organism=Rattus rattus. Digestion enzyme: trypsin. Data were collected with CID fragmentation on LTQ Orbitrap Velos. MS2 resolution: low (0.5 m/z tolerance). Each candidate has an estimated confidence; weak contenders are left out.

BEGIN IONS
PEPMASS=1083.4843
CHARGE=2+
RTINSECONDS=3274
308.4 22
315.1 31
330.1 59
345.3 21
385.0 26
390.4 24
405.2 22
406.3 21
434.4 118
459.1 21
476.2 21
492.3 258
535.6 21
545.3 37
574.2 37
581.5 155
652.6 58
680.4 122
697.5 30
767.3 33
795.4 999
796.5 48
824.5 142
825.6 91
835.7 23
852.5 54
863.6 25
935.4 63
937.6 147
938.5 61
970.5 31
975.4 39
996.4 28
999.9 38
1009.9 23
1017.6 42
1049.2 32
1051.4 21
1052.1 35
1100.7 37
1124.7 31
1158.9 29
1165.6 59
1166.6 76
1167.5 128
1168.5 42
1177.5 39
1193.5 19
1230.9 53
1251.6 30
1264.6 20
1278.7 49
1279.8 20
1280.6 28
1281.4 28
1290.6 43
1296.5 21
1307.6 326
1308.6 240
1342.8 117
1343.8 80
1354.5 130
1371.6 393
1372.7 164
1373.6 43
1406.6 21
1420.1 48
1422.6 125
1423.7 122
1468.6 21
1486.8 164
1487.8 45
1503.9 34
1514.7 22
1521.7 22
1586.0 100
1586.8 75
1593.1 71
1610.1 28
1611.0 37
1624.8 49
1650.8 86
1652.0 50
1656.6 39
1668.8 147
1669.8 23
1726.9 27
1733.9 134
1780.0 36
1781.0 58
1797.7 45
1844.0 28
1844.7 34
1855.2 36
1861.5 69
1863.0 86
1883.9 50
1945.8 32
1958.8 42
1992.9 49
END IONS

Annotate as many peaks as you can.
405.2 (y3), 434.4 (b1), 492.3 (y4), 581.5 (b2), 652.6 (a3), 680.4 (b3), 767.3 (y6), 795.4 (b4), 796.5 (b4 13C), 824.5 (y7), 825.6 (y7 13C), 852.5 (b5), 937.6 (y8), 938.5 (y8 13C), 1100.7 (b7), 1167.5 (y10), 1168.5 (y10 13C), 1342.8 (b9), 1343.8 (b9 13C), 1354.5 (y12-NH3), 1371.6 (y12), 1372.7 (y12 13C), 1468.6 (y13-H2O), 1486.8 (y13), 1487.8 (y13 13C), 1586.0 (y14), 1586.8 (y14 13C), 1733.9 (a13), 1863.0 (b14)

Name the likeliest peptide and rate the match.
[+304.2054]-EFVDGM[+15.9949]TELGC[+57.0215]DSTER
P(correct): 99%

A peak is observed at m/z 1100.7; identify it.
The ion at m/z 1100.7 is b7, corresponding to the first 7 residues (EFVDGMT), charge 1+.

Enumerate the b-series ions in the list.
b1, b2, b3, b4, b5, b7, b9 and b14.